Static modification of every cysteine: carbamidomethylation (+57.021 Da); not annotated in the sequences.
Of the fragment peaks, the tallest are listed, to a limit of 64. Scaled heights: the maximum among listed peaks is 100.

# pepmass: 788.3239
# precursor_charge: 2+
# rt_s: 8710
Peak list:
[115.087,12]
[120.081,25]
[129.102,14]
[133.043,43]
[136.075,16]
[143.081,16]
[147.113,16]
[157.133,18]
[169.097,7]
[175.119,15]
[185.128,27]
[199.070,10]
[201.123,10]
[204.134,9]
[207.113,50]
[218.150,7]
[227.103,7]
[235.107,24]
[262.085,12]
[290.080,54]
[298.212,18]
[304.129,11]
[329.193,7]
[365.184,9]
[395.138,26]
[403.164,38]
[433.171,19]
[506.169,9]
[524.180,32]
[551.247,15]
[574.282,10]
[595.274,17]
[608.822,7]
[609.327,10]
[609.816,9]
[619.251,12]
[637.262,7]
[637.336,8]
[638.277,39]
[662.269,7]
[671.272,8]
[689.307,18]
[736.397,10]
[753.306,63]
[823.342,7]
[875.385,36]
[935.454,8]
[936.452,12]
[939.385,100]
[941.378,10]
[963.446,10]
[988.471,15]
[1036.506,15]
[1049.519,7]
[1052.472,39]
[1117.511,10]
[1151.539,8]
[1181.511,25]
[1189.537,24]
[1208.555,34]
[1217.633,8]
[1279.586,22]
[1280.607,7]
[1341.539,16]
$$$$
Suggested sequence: SFCELWDSGEM[+15.9949]AK, 99%
Calculated mass: 1574.6381 Da | Share of listed intensity explained: 66% | Bond coverage: 10 of 12 | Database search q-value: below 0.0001 | Residues the ladder does not order: S1-F2, G9-E10
Fragment ions: 120.081 imm. F, 129.102 y1-H2O, 133.043 imm. C(cam), 147.113 y1, 201.123 y2-NH3, 207.113 a2, 218.150 y2, 235.107 b2, 262.085 internal CE-CO, 290.080 internal CE, 365.184 y3, 395.138 b3, 403.164 internal CEL, 506.169 b4-H2O, 524.180 b4, 551.247 y5, 574.282 y6-CH4SO, 619.251 b5-H2O, 637.262 b5, 638.277 y6, 662.269 y11-H2O²⁺, 671.272 y11²⁺, 689.307 y7-CH4SO, 753.306 y7, 823.342 b6, 875.385 y8-CH4SO, 939.385 y8, 988.471 y9-CH4SO, 1052.472 y9, 1117.511 y10-CH4SO, 1181.511 y10, 1341.539 y11

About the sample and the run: The sample: organism: Synechococcus; treatment: cyanophage infection. Cleavage enzyme: trypsin. Measured on Q Exactive (HCD).